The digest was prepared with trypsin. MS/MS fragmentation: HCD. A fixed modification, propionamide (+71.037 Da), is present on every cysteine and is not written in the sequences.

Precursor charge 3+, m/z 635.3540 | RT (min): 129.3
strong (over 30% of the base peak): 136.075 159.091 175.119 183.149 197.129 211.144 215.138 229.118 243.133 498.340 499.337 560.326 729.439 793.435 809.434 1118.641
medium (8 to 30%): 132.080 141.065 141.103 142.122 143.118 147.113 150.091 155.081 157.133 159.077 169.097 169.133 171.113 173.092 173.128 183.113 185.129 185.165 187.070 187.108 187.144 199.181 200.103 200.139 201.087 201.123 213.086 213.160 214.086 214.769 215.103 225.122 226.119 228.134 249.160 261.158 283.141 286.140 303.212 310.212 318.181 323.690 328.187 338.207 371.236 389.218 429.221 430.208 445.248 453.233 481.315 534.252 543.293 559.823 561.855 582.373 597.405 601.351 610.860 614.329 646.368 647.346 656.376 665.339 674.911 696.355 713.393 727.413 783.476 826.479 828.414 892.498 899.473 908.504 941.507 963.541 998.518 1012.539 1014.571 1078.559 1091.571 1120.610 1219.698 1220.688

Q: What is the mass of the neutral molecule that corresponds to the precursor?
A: 1903.040 Da, i.e. (m/z − 1.00728) × 3.

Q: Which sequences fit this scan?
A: LPQGFLAVDAVFM[+15.9949]PVRK
How sure: near certain

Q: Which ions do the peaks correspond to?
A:
y1 147.11
a2 183.15
b2 211.14
internal PQG 283.14
internal AVD 286.14
y2 303.21
internal GFL 318.18
y5++ 323.69
internal GFLA 389.22
internal PQGF 430.21
y4 499.34
b5 543.29
y5-CH4SO 582.37
internal PQGFLA 614.33
y5 646.37
b6 656.38
b7 727.41
y6-CH4SO 729.44
y6 793.44
b8 826.48
y7 892.50
b9 941.51
y8 963.54
b10 1012.54
y9-CH4SO 1014.57
y9 1078.56

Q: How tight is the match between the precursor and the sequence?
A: We calculate m/z 635.3536, so the error is +0.6 ppm.

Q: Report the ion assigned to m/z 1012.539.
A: m/z 1012.539 corresponds to b10, i.e. the first 10 residues (LPQGFLAVDA), charge 1+.

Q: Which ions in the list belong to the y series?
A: y1, y2, y4, y5, y6, y7, y8 and y9.

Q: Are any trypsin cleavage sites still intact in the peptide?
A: 1 in total, after R16.